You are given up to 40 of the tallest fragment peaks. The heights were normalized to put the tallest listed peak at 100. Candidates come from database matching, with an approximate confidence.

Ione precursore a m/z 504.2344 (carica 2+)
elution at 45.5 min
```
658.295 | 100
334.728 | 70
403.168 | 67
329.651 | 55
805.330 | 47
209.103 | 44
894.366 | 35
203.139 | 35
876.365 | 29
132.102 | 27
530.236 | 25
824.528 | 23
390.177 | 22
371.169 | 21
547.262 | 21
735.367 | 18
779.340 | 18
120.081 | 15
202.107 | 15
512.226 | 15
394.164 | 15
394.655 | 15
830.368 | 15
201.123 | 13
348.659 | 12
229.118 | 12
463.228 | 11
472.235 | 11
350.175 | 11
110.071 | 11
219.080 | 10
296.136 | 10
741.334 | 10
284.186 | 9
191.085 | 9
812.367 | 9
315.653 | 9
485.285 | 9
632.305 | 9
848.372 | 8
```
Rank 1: AHSSFQM(+15.99)AL (confidence 99%)
Modified residues: oxidation on M7; Molecular formula: C43H66N12O14S; Calculated monoisotopic mass: 1006.4542 Da; Precursor mass error: +0.0 ppm; Matched intensity: 65%; Cleavages seen: 6 of 8; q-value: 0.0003; Neutral mass: 1006.454 Da; Stretches of unproven order: A1-H2, S4-F5
Peak labels:
| m/z | ion |
|---|---|
| 132.10 | y1 |
| 203.14 | y2 |
| 350.18 | y3 |
| 209.10 | b2 |
| 296.14 | b3 |
| 530.24 | b5 |
| 658.30 | b6 |
| 329.65 | b6(2+) |
| 805.33 | b7 |
| 403.17 | b7(2+) |
| 876.37 | b8 |
| 735.37 | y7-64 |
| 512.23 | b5-18 |
| 741.33 | b7-64 |
| 394.16 | b7-18(2+) |
| 394.66 | b7-17(2+) |
| 812.37 | b8-64 |
| 848.37 | a8 |
| 472.24 | parent-64(2+) |
| 191.09 | int(M(+15.99)A-28) |
| 219.08 | int(M(+15.99)A) |
| 110.07 | immonium H |
| 120.08 | immonium F |
Apparently also in the isolation window: LDM(+15.99)EIHAY/2 at m/z 504.23, with b2 229.12, y3 390.18, y5 632.31, y6 779.34, y7 894.37

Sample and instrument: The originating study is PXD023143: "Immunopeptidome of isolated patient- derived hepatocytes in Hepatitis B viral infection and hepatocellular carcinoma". This sample is of Homo sapiens origin. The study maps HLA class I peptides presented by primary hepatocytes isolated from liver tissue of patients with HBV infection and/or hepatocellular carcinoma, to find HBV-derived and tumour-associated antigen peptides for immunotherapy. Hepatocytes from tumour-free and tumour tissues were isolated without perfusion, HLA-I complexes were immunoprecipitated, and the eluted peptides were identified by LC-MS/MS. Digestion: none; peptides measured without protease treatment. The instrument was Orbitrap Fusion Lumos, and the fragmentation method was HCD.